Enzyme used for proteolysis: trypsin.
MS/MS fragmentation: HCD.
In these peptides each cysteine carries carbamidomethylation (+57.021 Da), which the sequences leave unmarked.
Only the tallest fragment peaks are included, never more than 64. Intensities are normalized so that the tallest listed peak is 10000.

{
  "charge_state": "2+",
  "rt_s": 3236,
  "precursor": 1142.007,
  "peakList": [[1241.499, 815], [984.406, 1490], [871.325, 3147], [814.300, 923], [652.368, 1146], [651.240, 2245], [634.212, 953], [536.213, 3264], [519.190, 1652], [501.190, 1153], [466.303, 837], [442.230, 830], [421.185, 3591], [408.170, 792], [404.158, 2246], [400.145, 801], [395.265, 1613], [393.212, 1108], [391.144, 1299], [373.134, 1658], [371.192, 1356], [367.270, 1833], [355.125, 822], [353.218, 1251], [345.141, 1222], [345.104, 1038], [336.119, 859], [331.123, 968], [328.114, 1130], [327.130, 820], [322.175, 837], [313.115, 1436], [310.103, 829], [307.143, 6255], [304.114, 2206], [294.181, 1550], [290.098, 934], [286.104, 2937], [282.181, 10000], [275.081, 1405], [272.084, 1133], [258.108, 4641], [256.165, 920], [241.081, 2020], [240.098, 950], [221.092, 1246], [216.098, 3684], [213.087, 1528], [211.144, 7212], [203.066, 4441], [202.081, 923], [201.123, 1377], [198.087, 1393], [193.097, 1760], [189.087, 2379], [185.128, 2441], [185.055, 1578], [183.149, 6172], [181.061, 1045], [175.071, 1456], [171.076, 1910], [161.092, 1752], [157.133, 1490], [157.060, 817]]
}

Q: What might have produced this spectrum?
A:
#1 TSDSQEPLAIAADIGYDDNCK [confident]

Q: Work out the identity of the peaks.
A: y2 at 307.143 | y3 at 421.185 | y4 at 536.213 | y5 at 651.240 | y6 at 814.300 | y7 at 871.325 | y8 at 984.406 | y11 at 1241.499 | b2 at 189.087 | b3 at 304.114 | b4 at 391.144 | y3-NH3 at 404.158 | y4-NH3 at 519.190 | y5-NH3 at 634.212 | b2-H2O at 171.076 | b3-H2O at 286.104 | b4-H2O at 373.134 | b5-H2O at 501.190 | a2 at 161.092 | int(AIA) at 256.165 | int(AAD) at 258.108 | int(PLA) at 282.181 | int(SDS) at 290.098 | int(DSQ-H2O) at 313.115 | int(SQE-H2O) at 327.130 | int(DSQ) at 331.123 | int(GYD) at 336.119 | int(DDN) at 345.104 | int(SQE) at 345.141 | int(IAAD) at 371.192 | int(PLAI) at 395.265 | int(PLAIA) at 466.303

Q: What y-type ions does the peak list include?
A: y2, y3, y4, y5, y6, y7, y8 and y11.

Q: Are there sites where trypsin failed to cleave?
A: The peptide contains none.